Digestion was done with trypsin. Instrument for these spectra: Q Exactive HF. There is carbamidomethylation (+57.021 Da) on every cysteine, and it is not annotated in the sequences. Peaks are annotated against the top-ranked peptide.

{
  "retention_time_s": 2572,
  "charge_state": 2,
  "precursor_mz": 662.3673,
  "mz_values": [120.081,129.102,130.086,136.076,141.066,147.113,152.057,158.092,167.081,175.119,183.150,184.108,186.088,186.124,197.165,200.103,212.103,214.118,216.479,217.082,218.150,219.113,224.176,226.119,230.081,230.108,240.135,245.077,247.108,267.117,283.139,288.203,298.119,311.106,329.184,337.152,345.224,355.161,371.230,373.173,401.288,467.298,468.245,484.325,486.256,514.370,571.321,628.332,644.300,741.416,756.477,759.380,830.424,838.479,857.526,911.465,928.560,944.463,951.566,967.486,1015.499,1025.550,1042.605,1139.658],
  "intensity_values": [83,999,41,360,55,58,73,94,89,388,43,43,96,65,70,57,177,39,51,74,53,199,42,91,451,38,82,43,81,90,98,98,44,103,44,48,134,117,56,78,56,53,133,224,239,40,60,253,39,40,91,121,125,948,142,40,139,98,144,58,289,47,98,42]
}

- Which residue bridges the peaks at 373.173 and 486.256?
  The spacing of 113.083 matches leucine or isoleucine (L/I), whose residue mass is 113.084.

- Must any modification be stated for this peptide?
  No, none to report.

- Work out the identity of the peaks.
  y1 at 175.119, y4 at 484.325, y7 at 838.479, y8 at 951.566, b2 at 245.077, b3 at 373.173, b4 at 486.256, y1-NH3 at 158.092, y4-NH3 at 467.298, b3-H2O at 355.161, b4-H2O at 468.245, a2 at 217.082, internal-EKL at 371.230

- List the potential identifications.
  DEKLPQEPIVR 99%
Probably mixed in: YM[Oxidation]ANAMGPEGIR, charge 2, m/z 663.30; its peaks: y2 at 288.203, b2 at 311.106, y3 at 345.224, y5 at 571.321, y7 at 759.380, y8 at 830.424, y9 at 944.463, y10 at 1015.499